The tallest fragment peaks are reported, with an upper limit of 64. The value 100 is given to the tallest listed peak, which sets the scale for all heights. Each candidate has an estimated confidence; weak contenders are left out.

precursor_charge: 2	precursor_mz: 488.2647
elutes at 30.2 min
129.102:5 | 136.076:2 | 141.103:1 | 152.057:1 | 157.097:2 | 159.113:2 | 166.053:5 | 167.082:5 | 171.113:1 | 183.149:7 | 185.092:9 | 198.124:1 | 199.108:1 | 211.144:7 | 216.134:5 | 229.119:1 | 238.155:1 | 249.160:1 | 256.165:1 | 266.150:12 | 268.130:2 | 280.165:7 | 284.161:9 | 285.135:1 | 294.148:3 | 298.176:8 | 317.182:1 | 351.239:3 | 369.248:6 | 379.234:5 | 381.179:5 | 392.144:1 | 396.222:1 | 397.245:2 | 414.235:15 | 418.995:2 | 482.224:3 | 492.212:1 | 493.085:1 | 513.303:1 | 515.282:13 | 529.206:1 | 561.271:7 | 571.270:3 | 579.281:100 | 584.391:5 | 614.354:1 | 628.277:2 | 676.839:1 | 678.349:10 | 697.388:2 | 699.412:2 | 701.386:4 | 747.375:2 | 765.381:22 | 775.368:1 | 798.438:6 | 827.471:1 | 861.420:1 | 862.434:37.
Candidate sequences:
#1 LPSVPTSKM(+15.99) [99%]
PTMs: oxidation on M9
Molecular formula: C42H74N10O14S
Calculated mass: 974.5107 Da
Share of listed intensity explained: 87%
Source protein: Spatacsin (SPG11, Q96JI7)
Location: 1410-1418
Matched peaks: y1+ (166.05) | y2+ (294.15) | y3+ (381.18) | y4+ (482.22) | y5+ (579.28) | y6+ (678.35) | y7+ (765.38) | y8+ (862.43) | b2+ (211.14) | b3+ (298.18) | b4+ (397.25) | y3-CH4SO+ (317.18) | y5-CH4SO+ (515.28) | y5-H2O+ (561.27) | y6-CH4SO+ (614.35) | y7-CH4SO+ (701.39) | y7-H2O+ (747.38) | y8-CH4SO+ (798.44) | b3-H2O+ (280.17) | b4-H2O+ (379.23) | a2+ (183.15) | a4+ (369.25) | int PS-CO (157.10) | int PS-H2O (167.08) | int PT-CO (171.11) | int PS (185.09) | int SK-H2O (198.12) | int PT (199.11) | int SK (216.13) | int PSV-H2O (266.15) | int PSV (284.16) | int PTSK (414.24)

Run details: Organism(s): Homo sapiens. Experimental condition: strain: C1R.B*35:01; material: B-lymphoblastoid cells; genotype: transfected with HLA-B*35:01; treatment: uninfected; extract: HLA class I peptides immunopurified with W6/32 antibody; fraction: pool 4. Which protease was used? None; the peptides were measured undigested. Source instrument: Q Exactive.